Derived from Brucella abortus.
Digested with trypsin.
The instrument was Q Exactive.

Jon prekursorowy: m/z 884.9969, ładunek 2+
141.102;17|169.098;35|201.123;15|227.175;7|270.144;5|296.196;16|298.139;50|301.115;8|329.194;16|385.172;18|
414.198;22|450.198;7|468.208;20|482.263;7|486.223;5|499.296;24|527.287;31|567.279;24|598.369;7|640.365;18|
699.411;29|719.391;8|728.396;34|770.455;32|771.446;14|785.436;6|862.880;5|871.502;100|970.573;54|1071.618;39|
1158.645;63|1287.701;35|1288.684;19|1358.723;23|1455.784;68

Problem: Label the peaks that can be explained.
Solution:
  141.10 int. PA-CO
  169.10 int. PA
  201.12 b(2)
  296.20 b(3)-H2O
  298.14 int. PAE
  329.19 y(3)
  385.17 int. PAES
  486.22 int. PAEST
  499.30 y(5)
  598.37 y(6)
  699.41 y(7)
  719.39 y(15)-H2O 2+
  728.40 y(15) 2+
  770.46 y(8)
  871.50 y(9)
  970.57 y(10)
  1071.62 y(11)
  1158.65 y(12)
  1287.70 y(13)
  1358.72 y(14)
  1455.78 y(15)

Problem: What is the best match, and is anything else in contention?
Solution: ISIPAESTVTATVGIGPR 99%

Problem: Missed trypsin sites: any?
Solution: It has none.

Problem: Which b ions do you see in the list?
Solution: b2.